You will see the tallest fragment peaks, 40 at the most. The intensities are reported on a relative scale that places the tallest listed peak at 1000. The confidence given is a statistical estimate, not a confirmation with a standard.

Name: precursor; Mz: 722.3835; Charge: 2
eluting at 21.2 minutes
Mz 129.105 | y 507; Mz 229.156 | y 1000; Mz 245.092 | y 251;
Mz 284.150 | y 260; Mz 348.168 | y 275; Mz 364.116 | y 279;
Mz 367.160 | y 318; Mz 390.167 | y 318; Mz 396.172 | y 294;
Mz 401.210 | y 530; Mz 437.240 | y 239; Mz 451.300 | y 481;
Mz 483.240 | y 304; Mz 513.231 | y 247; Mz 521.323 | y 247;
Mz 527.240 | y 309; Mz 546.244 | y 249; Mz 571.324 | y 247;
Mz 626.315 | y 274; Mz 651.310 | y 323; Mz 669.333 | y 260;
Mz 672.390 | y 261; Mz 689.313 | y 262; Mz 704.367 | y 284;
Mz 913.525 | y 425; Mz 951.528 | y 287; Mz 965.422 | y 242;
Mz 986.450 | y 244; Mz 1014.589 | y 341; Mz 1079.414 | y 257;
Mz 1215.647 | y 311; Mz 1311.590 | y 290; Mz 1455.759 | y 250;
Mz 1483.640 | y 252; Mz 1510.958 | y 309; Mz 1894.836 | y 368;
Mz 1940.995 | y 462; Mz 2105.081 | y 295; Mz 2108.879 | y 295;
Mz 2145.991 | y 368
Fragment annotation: 229.16 (y(2)), 513.23 (b(5)-H2O), 626.32 (b(6)-H2O), 672.39 (y(6)), 913.53 (y(8)), 1014.59 (y(9)), 1215.65 (b(11))
Likeliest peptide: LDNSTLQSEVKPI
Confidence: 0.90
Modified residues: none
Theoretical neutral mass: 1442.7617 Da
Share of listed intensity explained: 22%
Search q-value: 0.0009
Organism: Homo sapiens

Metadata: The sample comes from Homo sapiens. Recorded for this sample: run type: fraction series; strain: IHW09100; material: HLA-homozygous B lymphoblastoid cells; medium: RPMI with 15% fetal bovine serum and sodium pyruvate; extract: HLA-DQ-bound peptides (SPVL3 antibody affinity eluate); fraction: RP-HPLC fraction 19. Keep in mind that nobody digested this sample with a protease before measuring it. Instrument used: TripleTOF 5600.